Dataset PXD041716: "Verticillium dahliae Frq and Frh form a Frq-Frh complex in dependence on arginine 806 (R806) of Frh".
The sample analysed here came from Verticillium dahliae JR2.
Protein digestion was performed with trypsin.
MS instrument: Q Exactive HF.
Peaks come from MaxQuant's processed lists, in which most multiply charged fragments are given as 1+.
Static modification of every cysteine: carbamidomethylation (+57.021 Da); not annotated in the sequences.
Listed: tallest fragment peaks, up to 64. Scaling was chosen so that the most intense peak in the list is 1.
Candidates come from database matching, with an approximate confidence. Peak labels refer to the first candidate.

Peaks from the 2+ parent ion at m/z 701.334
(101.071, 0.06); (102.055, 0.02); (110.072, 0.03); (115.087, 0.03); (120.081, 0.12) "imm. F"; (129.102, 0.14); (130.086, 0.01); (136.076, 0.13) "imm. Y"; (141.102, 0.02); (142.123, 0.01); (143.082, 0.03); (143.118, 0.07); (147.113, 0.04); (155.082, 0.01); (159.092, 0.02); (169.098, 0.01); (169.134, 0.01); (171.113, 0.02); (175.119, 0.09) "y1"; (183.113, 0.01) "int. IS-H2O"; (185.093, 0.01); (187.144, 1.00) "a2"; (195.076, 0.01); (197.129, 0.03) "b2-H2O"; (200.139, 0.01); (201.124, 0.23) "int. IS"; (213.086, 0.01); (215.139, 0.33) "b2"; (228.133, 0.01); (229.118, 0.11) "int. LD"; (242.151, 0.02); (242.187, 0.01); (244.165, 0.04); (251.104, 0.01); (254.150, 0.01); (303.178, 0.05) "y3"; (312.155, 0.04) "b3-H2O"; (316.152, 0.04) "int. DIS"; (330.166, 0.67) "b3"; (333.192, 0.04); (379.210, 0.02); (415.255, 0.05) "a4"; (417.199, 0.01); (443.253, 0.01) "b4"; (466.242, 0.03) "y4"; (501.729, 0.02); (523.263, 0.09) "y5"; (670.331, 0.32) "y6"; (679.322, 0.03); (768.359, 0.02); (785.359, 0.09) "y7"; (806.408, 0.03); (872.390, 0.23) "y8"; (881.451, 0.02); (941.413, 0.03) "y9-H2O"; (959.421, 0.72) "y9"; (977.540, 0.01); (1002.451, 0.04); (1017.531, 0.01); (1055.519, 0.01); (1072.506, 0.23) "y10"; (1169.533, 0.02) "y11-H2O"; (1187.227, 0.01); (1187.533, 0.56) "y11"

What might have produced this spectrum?
TLDISSDFGYGAR
Match confidence: 99%
Competing matches: none

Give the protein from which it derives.
peptidylprolyl isomerase (VDGE_00423, A0A444S8M8), residues 115 to 127; it is shared, with other genes numbering 1.

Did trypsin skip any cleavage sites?
None present.